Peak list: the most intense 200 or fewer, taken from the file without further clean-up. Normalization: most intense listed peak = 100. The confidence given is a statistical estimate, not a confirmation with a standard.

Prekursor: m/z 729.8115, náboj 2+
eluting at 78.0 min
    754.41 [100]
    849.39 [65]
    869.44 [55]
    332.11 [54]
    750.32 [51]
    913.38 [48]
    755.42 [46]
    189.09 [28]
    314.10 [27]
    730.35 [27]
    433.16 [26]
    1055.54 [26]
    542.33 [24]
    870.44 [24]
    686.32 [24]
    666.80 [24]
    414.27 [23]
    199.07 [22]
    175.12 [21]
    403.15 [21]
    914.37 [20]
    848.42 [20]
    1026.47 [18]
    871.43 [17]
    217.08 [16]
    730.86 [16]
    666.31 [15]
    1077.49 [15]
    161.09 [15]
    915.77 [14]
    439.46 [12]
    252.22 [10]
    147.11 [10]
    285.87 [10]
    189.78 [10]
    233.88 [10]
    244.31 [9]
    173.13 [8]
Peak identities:
y1	175.12
y6	750.32
y7	913.38
y8	1026.47
b2	189.09
b4	433.16
y6-CH4SO	686.32
y7-CH4SO	849.39
y9-CH4SO	1077.49
a2	161.09
Matches:
1) TSEDLYNQAM(+15.99)DR (prob. 90%)
Modifications: oxidation on M10
Theoretical neutral mass: 1457.6093 Da
Error: -0.6 ppm
Intensity explained: 32%
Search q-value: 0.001
Organism: Bdellovibrio bacteriovorus
Measured neutral mass: 1457.608 Da
Order taken from the database: T1-S2, E3-D4, N7-D11
Probably co-isolated: DTDASVDPDGAGPLK [z=2] - y1 147.11, b2 217.08, b3 332.11, b4 403.15, y4 414.27, y6 542.33, y8 754.41, y9 869.44, y11 1055.54

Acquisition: Recorded for this sample: organism: Bdellovibrio bacteriovorus; material: cells; extract: whole cell extract; method: Q Exactive, HCD, 120 min gradient. Protein digestion was performed with trypsin. Tandem mass spectra were obtained by HCD.